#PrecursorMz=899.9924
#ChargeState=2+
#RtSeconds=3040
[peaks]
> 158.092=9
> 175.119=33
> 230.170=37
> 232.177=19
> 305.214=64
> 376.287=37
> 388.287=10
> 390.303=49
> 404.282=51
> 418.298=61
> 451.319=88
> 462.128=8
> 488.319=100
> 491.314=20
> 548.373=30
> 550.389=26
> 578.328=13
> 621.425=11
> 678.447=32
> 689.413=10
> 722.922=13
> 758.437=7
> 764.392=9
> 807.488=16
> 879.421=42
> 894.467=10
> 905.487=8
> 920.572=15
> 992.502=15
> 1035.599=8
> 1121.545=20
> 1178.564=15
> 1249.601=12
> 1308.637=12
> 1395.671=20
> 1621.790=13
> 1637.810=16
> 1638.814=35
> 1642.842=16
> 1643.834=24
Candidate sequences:
1. (tmtpro)-IC(cam)GEDLEGAVK(tmtpro)	99%
Modified residues: a TMTpro tag on the N-terminus, carbamidomethylation on C2 and a TMTpro tag on K11; Elemental formula: C65[13C]14H133N15[15N]4O25S; Calculated mass: 1797.9792 Da; Explained intensity: 49%; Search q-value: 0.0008; Source protein: Endosome-lysosome associated apoptosis and autophagy regulator 1 (Elapor1, F1MAB2); Location: 359-369; Taxon: Rattus norvegicus; Measured neutral mass: 1797.970 Da
Fragment annotation: 305.214: whole tag | 390.303: a1 | 418.298: b1 | 451.319: y1 | 462.128: internal C(cam)GED | 550.389: y2 | 578.328: b2 | 621.425: y3 | 678.447: y4 | 764.392: b4 | 807.488: y5 | 879.421: b5 | 920.572: y6 | 992.502: b6 | 1035.599: y7 | 1121.545: b7 | 1178.564: b8 | 1249.601: b9

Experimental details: The sample was obtained from Rattus norvegicus. The sample: material: whole brain. Protease: trypsin. Acquisition details: instrument Orbitrap Fusion, fragmentation HCD.